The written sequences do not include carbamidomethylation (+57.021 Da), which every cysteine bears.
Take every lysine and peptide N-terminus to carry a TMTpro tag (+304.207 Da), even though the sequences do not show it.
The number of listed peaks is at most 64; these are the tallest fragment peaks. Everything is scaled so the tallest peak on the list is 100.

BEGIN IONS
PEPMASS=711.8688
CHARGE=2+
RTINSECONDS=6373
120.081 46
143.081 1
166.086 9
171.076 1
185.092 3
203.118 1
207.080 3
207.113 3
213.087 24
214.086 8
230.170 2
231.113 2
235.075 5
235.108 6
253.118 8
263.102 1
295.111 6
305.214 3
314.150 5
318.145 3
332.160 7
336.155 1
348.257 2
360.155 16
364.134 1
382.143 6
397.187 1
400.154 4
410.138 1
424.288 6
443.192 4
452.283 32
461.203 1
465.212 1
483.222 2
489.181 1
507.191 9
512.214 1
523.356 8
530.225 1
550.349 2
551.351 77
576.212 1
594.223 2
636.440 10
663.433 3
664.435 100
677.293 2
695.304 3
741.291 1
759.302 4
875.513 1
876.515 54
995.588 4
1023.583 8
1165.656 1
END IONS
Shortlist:
- FVIPDFM[+15.9949]SF | 99%
PTMs: oxidation on M7
Precursor error: +0.3 ppm
Matched intensity: 89%
Bond coverage: 7 of 8
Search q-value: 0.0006
From protein: Glutaminase kidney isoform, mitochondrial (Gls, P13264)
Taxon: Rattus norvegicus
Peptide ends: one end was not made by the enzyme
Fragment matches:
120.081 → F immonium
166.086 → y1+
185.092 → PD-CO internal
207.080 → M[+15.9949]S-CO internal
213.087 → PD internal
235.075 → M[+15.9949]S internal
235.108 → y2-H2O+
253.118 → y2+
263.102 → DF internal
295.111 → FM[+15.9949] internal
305.214 → whole tag
336.155 → y3-CH4SO+
360.155 → PDF internal
382.143 → y3-H2O+
400.154 → y3+
410.138 → DFM[+15.9949] internal
424.288 → a1+
452.283 → b1+
483.222 → y4-CH4SO+
507.191 → PDFM[+15.9949] internal
523.356 → a2+
551.351 → b2+
594.223 → PDFM[+15.9949]S internal
636.440 → a3+
664.435 → b3+
695.304 → y6-CH4SO+
741.291 → y6-H2O+
759.302 → y6+
876.515 → b5+
995.588 → a6+
1023.583 → b6+

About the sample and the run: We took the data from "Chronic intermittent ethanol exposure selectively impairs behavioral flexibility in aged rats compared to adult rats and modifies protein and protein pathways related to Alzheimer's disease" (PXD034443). The biological source of the sample is Rattus norvegicus. Sample conditions: material: hippocampus; time: aged (70 weeks old at start); tmt mix: ethanol gavage and water gavage rats; fraction: 13. Digestion: trypsin. Measured on Q Exactive HF.